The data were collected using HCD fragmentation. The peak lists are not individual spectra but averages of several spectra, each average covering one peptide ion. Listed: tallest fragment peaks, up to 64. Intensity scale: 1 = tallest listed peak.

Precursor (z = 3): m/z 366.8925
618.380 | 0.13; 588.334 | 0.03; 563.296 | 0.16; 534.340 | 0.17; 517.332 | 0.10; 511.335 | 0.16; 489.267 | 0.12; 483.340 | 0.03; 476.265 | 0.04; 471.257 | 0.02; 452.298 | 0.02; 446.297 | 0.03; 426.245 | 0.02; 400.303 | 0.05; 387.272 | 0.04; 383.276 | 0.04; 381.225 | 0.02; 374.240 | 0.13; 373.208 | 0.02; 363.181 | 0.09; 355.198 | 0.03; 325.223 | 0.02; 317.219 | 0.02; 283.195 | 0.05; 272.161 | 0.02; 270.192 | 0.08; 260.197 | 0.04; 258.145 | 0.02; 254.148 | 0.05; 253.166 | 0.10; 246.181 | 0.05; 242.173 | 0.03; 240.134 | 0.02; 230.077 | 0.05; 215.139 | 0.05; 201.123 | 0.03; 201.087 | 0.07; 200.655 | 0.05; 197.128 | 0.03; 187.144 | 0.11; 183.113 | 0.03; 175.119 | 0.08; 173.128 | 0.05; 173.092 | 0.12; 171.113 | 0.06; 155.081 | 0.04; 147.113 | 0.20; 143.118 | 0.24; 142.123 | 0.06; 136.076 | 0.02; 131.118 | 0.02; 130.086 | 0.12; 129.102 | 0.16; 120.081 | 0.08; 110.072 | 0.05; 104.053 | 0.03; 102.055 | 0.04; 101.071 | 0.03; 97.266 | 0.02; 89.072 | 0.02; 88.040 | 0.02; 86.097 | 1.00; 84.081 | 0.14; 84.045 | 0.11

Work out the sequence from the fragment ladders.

The precursor at m/z 366.8925 with charge 3+ has a neutral mass of 1097.656 Da.

The y ladder begins at 19.018 (water plus a proton) and is read from the C-terminus:
y1 147.113: +128.095 = K
y2 260.197: +113.084 = L/I
y3 317.219: +57.022 = G
y4 374.240: +57.021 = G
y5 489.267: +115.027 = D
y6 588.334: +99.067 = V
From the final y ion to the whole peptide (MH+): 510.33 = an unread stretch

The b series is read from the N-terminus and starts from a proton (1.007):
b2 270.192: +269.185 = a gap consistent with L/I + R
b3 383.276: +113.084 = L/I
b4 511.335: +128.059 = Q

Sequence with mass gaps: <269.185>LQVDGGLK. Leu and Ile weigh the same, so both are written L.

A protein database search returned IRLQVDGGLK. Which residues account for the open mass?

IR weighs 269.185, for the gap of 269.185.
Whole peptide: calculated 1097.656 Da, measured 1097.656.

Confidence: 0.99
Peak annotations:
147.11	y1
260.20	y2
317.22	y3
374.24	y4
489.27	y5
588.33	y6
270.19	b2
383.28	b3
511.34	b4
129.10	y1-18
130.09	y1-17
471.26	y5-18
253.17	b2-17
483.34	a4
143.12	internal GL-28
171.11	internal GL
230.08	internal DGG
84.05	imm. Q-17
84.08	imm. K-17
86.10	imm. L/I
88.04	imm. D
101.07	imm. Q